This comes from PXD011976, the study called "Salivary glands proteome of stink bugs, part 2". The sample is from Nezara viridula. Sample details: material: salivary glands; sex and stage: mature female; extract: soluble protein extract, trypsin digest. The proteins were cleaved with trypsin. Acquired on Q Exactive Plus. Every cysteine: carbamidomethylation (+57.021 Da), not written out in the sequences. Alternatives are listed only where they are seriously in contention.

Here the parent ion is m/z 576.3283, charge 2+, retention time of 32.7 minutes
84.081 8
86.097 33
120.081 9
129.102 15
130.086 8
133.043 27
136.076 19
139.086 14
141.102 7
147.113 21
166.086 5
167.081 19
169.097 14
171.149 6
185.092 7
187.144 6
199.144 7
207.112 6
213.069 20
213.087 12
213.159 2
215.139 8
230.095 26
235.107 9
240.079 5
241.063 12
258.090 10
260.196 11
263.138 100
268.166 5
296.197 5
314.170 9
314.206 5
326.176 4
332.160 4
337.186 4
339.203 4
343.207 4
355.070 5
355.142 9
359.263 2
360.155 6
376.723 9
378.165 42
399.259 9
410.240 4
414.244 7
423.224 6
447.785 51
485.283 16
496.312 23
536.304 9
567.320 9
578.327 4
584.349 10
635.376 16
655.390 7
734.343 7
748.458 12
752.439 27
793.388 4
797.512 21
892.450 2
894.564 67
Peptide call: CPPPEVLVIK (prob. 99%)
Modifications: only the fixed ones; Formula: C53H90N12O14S; Theoretical neutral mass: 1150.6420 Da; Error: +0.0 ppm; Bonds covered: 6 of 9; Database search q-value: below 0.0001; Source protein: SUEL-type lectin domain-containing protein (NEZAVI_LOCUS4998, A0A9P0E5X3); Organism: Nezara viridula; Residues whose order the peaks leave open: P4-L7
Marked peaks:
- y1, 147.113
- y2, 260.196
- y3, 359.263
- y7, 797.512
- y7^2, 399.259
- y8, 894.564
- y8^2, 447.785
- y9^2, 496.312
- b2, 258.090
- b3, 355.142
- b7, 793.388
- b8, 892.450
- y1-18, 129.102
- y1-17, 130.086
- b2-18, 240.079
- a1, 133.043
- a2, 230.095
- p-18^2, 567.320
- PPEV internal, 423.224
- PPEVL internal, 536.304
- PPEVLV internal, 635.376
- imm K-17, 84.081
- imm L/I, 86.097